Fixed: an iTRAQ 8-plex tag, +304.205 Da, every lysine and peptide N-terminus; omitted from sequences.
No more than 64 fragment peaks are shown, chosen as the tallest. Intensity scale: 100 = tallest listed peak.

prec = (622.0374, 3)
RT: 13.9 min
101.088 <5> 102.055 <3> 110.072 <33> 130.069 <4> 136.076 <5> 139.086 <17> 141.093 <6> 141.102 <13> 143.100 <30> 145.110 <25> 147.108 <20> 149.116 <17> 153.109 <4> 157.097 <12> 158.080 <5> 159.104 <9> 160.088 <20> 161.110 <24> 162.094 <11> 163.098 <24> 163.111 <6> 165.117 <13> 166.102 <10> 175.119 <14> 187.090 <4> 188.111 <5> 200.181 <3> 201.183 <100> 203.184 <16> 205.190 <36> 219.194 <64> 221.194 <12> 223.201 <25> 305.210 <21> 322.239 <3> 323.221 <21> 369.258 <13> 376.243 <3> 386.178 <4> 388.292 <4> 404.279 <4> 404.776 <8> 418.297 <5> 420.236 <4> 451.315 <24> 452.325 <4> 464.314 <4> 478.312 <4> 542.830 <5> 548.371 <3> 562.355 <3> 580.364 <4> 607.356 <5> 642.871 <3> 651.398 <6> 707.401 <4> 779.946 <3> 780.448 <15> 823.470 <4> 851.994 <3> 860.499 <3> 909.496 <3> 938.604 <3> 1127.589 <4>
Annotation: y1 451.315, y2 580.364, y3 651.398, y4 780.448, y5 909.496, y7 1127.589, b1^2+ 369.258, b2^2+ 404.776, b3^2+ 478.312, b4^2+ 542.830, b5^2+ 607.356, b6^2+ 642.871, b7^2+ 707.401, y2-H2O 562.355, b3-NH3 938.604, immonium E 102.055, intact tag 305.210
Putative peptide: KAFEEAEK
Confidence: 0.90
Monoisotopic mass: 1863.0870 Da
Bond coverage: 7 of 7
Source protein: Transitional endoplasmic reticulum ATPase (A0A3Q1EVW8)
Location: 288-295
Protein's organism: Acanthochromis polyacanthus
Residues whose order the peaks leave open: none

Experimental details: The sample was prepared from Acanthochromis polyacanthus. The digestion used trypsin. The experiment used Q Exactive HF as its mass spectrometer.